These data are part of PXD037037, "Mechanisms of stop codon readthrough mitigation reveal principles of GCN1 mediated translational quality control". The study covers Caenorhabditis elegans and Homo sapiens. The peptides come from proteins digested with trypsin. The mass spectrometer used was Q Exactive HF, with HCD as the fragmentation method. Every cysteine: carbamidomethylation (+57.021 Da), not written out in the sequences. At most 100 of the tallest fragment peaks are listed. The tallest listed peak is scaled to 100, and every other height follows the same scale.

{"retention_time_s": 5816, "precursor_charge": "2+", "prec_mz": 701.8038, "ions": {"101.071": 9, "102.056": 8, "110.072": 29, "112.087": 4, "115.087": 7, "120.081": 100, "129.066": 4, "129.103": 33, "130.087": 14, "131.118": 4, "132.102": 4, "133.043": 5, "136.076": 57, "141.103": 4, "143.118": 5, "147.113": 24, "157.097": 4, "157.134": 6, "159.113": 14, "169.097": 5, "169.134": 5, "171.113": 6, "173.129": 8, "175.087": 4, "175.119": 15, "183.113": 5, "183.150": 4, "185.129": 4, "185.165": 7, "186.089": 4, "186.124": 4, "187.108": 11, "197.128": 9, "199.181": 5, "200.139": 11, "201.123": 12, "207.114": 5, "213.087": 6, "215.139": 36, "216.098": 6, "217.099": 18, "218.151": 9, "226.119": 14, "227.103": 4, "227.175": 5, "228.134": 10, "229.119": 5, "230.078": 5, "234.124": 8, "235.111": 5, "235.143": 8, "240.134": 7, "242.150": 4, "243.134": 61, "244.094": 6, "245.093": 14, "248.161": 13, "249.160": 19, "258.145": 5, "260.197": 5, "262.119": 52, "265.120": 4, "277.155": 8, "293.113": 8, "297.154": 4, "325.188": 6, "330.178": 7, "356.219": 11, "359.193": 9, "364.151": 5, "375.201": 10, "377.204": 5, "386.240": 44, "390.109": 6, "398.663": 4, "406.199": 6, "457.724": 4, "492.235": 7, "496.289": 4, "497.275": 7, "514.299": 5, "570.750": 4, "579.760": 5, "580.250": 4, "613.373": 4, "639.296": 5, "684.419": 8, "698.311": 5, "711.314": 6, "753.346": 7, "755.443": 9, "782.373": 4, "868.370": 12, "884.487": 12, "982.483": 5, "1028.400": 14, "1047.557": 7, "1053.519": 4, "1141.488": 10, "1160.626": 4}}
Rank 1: FNLCDNFDETK
P(correct): 99%
Modifications: only the fixed ones
Monoisotopic mass: 1401.5871 Da
Taxon: Caenorhabditis elegans
Neutral mass: 1401.593 Da
Residues the ladder does not order: F1-N2
Ions assigned: 147.113 y1+ | 248.161 y2+ | 377.204 y3+ | 492.235 y4+ | 639.296 y5+ | 753.346 y6+ | 868.370 y7+ | 1028.400 y8+ | 1141.488 y9+ | 262.119 b2+ | 375.201 b3+ | 129.103 y1-H2O+ | 130.087 y1-NH3+ | 359.193 y3-H2O+ | 245.093 b2-NH3+ | 234.124 a2+ | 390.109 int(CDN) | 102.056 Imm-E | 120.081 Imm-F | 133.043 Imm-C(cam)